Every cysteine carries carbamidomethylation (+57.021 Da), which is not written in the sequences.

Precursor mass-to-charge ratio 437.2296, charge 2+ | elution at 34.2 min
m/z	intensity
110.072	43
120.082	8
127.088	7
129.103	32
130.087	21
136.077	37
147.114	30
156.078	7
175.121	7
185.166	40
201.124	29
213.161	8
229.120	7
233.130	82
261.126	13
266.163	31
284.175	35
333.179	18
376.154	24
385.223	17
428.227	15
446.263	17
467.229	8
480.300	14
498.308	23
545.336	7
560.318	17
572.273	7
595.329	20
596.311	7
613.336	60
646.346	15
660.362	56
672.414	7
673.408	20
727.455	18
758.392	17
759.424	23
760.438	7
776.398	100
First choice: PYDLTHK
Est. probability: 99%
Calculated monoisotopic mass: 872.4392 Da
Error: +6.2 ppm
Protein: Large ribosomal subunit protein uL16m (MRPL16, Q9NX20)
Taxon: Homo sapiens
Measured neutral mass: 872.445 Da
Order not fixed by the main ion series: none
Peak identities:
110.072	43	imm. H
120.082	8	?
127.088	7	?
129.103	32	y1-H2O
130.087	21	y1-NH3
136.077	37	imm. Y
147.114	30	y1
156.078	7	?
175.121	7	?
185.166	40	?
201.124	29	int(DL-CO)
213.161	8	?
229.120	7	int(DL)
233.130	82	a2
261.126	13	b2
266.163	31	y2-H2O
284.175	35	y2
333.179	18	?
376.154	24	b3
385.223	17	y3
428.227	15	precursor-H2O²⁺
446.263	17	?
467.229	8	int(DLTH)
480.300	14	y4-H2O
498.308	23	y4
545.336	7	?
560.318	17	?
572.273	7	b5-H2O
595.329	20	y5-H2O
596.311	7	y5-NH3
613.336	60	y5
646.346	15	?
660.362	56	?
672.414	7	?
673.408	20	?
727.455	18	?
758.392	17	y6-H2O
759.424	23	?
760.438	7	?
776.398	100	y6

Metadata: The specimen is from Homo sapiens. How were the ions fragmented? By HCD.